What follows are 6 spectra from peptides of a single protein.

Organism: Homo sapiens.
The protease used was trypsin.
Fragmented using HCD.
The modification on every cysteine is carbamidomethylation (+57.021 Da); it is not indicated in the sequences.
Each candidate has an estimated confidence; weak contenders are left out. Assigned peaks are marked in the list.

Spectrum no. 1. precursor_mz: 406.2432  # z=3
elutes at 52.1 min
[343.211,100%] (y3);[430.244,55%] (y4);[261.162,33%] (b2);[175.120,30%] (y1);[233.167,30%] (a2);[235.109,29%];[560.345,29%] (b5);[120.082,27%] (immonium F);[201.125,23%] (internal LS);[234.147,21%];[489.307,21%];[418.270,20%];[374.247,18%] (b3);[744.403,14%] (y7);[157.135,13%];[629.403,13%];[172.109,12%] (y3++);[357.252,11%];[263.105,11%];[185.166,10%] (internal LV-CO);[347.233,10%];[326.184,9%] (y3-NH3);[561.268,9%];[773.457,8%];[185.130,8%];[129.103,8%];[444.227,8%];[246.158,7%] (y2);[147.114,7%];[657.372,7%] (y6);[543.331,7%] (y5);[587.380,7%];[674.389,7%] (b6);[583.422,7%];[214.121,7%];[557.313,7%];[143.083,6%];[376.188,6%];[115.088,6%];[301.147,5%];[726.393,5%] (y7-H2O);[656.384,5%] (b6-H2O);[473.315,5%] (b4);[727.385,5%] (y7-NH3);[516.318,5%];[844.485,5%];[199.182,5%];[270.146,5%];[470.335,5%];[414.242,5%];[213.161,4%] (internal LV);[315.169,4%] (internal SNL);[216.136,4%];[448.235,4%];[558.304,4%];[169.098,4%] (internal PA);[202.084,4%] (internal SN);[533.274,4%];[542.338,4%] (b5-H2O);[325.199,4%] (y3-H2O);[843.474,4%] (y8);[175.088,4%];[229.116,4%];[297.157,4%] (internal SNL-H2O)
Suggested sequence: IFLVSNLSPAR (99%)

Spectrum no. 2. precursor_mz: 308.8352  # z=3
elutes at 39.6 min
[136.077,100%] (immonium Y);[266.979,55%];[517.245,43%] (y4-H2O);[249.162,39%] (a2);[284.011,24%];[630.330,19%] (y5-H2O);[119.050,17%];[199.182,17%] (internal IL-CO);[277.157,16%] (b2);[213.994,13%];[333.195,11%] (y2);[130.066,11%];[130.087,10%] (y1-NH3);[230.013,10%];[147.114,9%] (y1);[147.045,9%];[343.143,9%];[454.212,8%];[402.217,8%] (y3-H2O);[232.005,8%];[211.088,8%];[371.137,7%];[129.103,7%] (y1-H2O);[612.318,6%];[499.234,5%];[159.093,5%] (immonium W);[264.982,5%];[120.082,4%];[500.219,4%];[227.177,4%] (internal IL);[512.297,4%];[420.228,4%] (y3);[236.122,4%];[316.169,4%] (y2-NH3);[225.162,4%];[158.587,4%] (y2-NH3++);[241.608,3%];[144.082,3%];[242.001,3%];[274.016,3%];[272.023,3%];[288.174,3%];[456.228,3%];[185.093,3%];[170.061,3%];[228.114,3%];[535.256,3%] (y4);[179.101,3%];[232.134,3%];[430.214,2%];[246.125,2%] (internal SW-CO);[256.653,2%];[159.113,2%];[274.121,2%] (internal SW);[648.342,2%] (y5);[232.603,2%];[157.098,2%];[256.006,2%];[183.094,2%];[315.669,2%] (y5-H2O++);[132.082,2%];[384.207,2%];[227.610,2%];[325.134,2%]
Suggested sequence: YILDSWK (99%)

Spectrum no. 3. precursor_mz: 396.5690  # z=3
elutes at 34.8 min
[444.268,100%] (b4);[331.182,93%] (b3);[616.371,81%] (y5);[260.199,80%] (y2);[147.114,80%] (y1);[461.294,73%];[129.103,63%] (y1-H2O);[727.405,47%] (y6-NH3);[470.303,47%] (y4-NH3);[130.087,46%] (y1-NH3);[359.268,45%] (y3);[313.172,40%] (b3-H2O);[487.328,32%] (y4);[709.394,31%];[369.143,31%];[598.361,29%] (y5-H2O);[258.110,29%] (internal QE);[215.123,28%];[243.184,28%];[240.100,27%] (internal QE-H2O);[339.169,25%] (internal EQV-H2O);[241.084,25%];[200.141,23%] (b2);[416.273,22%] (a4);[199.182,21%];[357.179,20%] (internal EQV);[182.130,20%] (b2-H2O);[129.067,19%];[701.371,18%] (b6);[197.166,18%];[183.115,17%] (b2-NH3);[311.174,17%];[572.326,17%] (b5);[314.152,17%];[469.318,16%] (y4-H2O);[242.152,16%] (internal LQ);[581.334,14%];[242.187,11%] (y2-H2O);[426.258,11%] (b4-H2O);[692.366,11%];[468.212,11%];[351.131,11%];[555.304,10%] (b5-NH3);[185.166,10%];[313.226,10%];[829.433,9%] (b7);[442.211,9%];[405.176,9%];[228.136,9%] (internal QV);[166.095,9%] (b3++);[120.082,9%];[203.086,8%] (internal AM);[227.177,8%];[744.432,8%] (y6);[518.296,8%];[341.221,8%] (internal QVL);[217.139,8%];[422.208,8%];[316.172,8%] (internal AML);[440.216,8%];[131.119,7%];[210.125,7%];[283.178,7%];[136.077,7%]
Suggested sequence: KAMLQEQVLK (99%)

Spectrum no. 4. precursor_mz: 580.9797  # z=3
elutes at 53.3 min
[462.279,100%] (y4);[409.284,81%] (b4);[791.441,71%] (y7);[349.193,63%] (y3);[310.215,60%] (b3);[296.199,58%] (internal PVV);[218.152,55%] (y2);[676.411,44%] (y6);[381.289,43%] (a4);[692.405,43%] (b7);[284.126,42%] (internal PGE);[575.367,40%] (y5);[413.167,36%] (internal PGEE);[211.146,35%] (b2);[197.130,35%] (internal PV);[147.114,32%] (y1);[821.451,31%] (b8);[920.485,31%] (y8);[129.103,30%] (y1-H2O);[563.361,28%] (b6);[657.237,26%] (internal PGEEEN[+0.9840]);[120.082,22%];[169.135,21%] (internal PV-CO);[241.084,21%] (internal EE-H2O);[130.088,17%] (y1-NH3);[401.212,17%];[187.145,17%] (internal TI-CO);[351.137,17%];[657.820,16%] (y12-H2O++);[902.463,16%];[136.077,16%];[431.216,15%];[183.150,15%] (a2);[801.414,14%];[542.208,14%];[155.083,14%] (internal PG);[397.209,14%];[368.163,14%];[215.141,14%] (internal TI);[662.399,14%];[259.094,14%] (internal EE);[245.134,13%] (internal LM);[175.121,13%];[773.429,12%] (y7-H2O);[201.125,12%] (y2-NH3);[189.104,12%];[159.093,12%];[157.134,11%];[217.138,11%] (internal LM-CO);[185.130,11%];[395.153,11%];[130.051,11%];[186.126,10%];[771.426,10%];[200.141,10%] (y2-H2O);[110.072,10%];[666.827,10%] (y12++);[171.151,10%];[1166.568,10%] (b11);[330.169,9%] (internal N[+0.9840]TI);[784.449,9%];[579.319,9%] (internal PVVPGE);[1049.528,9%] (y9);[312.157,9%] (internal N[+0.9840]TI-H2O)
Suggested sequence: LPVVPGEEEN[+0.9840]TILMAK (98%)

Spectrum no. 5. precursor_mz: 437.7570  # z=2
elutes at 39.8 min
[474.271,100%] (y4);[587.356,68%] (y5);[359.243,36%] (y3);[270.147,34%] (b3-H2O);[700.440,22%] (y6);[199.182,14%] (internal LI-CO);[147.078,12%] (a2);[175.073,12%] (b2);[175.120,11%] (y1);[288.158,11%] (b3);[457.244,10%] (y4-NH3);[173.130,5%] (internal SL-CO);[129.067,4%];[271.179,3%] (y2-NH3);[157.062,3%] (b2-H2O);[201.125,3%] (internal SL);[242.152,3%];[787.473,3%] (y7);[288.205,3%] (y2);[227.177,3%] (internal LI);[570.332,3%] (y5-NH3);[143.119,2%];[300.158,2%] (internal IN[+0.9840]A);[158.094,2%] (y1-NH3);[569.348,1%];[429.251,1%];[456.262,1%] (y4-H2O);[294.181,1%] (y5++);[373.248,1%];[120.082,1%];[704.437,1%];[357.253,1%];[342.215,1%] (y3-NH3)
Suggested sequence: SSLIN[+0.9840]ALR (99%)

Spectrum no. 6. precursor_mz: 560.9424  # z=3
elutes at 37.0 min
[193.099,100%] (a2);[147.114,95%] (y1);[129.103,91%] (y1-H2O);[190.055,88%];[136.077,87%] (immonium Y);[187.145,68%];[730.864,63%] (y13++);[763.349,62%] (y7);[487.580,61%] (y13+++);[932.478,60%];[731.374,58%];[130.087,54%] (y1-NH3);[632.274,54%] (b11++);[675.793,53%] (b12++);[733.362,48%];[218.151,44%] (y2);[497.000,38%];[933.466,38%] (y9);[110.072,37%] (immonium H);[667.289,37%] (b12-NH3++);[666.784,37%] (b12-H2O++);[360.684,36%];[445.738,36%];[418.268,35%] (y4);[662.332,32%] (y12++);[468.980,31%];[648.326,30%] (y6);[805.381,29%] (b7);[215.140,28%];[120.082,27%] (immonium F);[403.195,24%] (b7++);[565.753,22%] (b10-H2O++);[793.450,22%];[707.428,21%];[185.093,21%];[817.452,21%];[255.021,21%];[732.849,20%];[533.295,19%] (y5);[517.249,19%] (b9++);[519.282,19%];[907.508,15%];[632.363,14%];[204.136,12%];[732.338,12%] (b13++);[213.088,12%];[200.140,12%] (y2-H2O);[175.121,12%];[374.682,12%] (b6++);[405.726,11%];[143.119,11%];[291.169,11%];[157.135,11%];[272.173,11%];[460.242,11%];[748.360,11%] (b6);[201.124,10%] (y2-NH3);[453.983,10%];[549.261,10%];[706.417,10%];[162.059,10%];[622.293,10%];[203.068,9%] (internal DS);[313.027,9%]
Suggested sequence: GYHRSFGLDDDSLAK (99%)

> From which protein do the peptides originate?
Interferon-inducible GTPase 5 (IRGC, Q6NXR0).

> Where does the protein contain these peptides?
LPVVPGEEENTILMAK (6-21), SSLINALR (68-75), IFLVSNLSPAR (212-222), KAMLQEQVLK (260-269), GYHRSFGLDDDSLAK (300-314), YILDSWK (450-456).

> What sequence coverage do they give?
A total of 67 of 463 residues (14%).